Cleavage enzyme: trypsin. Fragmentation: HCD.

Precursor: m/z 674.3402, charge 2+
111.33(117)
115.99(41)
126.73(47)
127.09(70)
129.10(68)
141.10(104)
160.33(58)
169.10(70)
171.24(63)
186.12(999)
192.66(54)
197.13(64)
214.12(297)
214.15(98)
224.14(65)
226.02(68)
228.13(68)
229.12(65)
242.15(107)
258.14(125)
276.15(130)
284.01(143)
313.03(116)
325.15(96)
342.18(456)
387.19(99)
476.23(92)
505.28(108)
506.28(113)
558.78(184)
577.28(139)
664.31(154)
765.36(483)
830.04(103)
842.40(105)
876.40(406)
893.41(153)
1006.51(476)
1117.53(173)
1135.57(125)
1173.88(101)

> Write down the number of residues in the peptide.
The peptide is 12 residues long.

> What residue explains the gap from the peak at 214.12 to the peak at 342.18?
The separation is 128.06, consistent with glutamine (Q) at residue mass 128.06.

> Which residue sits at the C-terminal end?
It is lysine (K).

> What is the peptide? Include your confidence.
  NVQLQTSTAEEK: 99%

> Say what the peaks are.
129.10 = y1-H2O, 186.12 = a2, 214.12 = b2, 214.15 = internal QL-CO, 228.13 = internal VQ, 242.15 = internal QL, 258.14 = y2-H2O, 276.15 = y2, 325.15 = b3-NH3, 342.18 = b3, 387.19 = y3-H2O, 476.23 = y4, 558.78 = y10-H2O^2, 577.28 = y5, 664.31 = y6, 765.36 = y7, 876.40 = y8-NH3, 893.41 = y8, 1006.51 = y9, 1117.53 = y10-NH3

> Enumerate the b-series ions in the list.
b2 and b3.

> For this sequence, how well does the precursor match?
By calculation the m/z is 674.3412, which means an error of -1.4 ppm.

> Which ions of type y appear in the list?
y2, y4, y5, y6, y7, y8 and y9.